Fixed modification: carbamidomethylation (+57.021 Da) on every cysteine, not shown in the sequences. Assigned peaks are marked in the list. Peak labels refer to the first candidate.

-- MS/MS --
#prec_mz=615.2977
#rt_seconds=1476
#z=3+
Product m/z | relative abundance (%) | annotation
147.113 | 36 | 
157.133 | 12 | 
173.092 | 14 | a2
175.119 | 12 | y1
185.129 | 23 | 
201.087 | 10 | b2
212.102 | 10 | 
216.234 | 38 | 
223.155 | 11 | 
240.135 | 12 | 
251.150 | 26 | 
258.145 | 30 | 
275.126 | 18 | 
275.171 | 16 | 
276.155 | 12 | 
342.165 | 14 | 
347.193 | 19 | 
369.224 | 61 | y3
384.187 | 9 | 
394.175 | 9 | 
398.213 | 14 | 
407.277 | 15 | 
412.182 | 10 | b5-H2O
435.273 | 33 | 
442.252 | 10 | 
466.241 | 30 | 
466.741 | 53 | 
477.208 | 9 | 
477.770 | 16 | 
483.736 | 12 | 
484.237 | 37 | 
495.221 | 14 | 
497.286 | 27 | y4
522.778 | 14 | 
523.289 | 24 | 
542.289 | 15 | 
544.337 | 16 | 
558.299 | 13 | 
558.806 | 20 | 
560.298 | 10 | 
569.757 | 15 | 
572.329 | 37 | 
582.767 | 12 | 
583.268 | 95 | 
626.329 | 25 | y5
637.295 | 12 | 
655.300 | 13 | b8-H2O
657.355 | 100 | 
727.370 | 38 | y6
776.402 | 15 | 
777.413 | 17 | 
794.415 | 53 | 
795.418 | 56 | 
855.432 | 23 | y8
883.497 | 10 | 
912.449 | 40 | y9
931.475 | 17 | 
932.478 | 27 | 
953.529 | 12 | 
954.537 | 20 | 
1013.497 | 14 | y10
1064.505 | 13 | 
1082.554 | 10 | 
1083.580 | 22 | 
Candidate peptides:
1) EAAGTTAAASTGGATEQPPR, fairly high
Modifications: none; Share of listed intensity explained: 19%; Backbone bonds with an ion: 9 of 19; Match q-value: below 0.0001; Protein: Spliceosome associated factor 1, recruiter of U4/U6.U5 tri-snRNP (SART1, F1MZ21); Organism: Bos taurus; Precursor neutral mass: 1842.871 Da; Residues whose order the peaks leave open: E1-A2, A3-S10, G13-A14

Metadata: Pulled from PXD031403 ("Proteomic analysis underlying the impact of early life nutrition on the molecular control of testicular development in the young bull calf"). Organism of origin: Bos taurus. Sample details: material: testes parenchyma. The sample was digested using trypsin. The spectra come from Q Exactive, and fragmentation was by HCD.